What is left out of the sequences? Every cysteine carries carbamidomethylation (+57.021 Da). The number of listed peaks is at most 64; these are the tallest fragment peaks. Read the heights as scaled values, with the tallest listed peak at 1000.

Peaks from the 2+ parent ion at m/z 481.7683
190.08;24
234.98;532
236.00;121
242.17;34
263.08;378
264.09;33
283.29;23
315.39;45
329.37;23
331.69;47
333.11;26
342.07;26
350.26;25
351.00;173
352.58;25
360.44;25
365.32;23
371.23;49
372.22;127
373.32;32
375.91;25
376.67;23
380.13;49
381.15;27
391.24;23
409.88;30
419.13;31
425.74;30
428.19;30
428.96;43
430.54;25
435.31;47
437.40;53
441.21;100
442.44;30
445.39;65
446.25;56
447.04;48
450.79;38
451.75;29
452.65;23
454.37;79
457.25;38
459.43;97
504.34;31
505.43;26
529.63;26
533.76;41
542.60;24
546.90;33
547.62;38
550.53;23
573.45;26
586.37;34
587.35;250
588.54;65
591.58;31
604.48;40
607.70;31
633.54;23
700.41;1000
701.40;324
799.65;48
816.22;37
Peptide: FDIAAK[Acetyl]QK
Certainty: 60%
Also possible: FDIAAKQK[Acetyl] (prob. 30%)
Positional isomers that this scan does not fully resolve.
Annotation under the best match: 445.39 [y3]; 587.35 [y5]; 700.41 [y6]; 351.00 [y6++]; 263.08 [b2]; 428.19 [y3-NH3]; 234.98 [a2]; 588.54 [y5 iso1]; 701.40 [y6 iso1]

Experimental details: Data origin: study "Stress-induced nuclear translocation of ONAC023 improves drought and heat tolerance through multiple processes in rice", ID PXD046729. Sample organism: Oryza sativa. Experimental condition: strain: Zhonghua 11 (japonica); material: seedlings; extract: anti-FLAG immunoprecipitation, in-gel trypsin digest. Run on LTQ Orbitrap Velos. Expect fragment mass errors of up to 0.5 m/z.